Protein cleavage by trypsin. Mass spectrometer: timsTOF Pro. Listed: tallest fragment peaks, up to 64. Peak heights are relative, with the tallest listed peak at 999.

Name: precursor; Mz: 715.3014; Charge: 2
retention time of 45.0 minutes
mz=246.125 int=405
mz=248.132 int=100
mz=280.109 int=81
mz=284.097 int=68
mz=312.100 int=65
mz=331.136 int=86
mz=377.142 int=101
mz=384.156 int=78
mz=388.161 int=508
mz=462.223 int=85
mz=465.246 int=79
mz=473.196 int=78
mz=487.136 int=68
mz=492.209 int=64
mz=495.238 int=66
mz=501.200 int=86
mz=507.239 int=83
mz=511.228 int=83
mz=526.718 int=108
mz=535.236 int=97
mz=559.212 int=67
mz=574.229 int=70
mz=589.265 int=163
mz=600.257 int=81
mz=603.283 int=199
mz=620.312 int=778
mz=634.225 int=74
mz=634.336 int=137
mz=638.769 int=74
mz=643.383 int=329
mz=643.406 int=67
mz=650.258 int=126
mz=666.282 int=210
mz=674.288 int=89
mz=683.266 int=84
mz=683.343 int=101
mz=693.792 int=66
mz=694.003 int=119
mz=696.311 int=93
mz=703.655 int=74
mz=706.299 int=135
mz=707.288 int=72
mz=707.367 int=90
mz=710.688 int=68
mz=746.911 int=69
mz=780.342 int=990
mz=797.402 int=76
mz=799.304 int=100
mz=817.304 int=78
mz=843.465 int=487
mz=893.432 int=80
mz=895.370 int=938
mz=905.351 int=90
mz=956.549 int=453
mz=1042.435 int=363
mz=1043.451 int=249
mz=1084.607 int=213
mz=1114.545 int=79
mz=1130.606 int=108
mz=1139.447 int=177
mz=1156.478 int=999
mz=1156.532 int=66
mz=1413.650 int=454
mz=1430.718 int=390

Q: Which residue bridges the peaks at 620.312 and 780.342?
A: The separation is 160.030, consistent with cysteine (C) with carbamidomethylation at residue mass 160.031.

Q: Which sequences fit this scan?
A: C(cam)LNFDC(cam)PANYR (99%)

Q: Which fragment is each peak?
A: 1156.478 is y9, 780.342 is y6, 895.370 is y7, 620.312 is y5, 388.161 is b3, 246.125 is a2, 1042.435 is y8, 603.283 is y5-NH3, 1139.447 is y9-NH3, 706.299 is prec-H2O²⁺, 650.258 is b5, 377.142 is int. NFD, 535.236 is b4, 507.239 is a4

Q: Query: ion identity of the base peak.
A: m/z: 1156.478 | Ion: y9 | Description: the last 9 residues (NFDCPANYR), charge 1+

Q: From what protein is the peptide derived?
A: Fibulin-1 (fbln1, A0A6P6JCM0, Carassius auratus), residues 530 to 540 (other genes whose proteins hold it: 26).

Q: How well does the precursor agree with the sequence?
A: Calculation gives m/z 715.3030, hence an error of -2.2 ppm.

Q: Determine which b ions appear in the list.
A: b3, b4 and b5.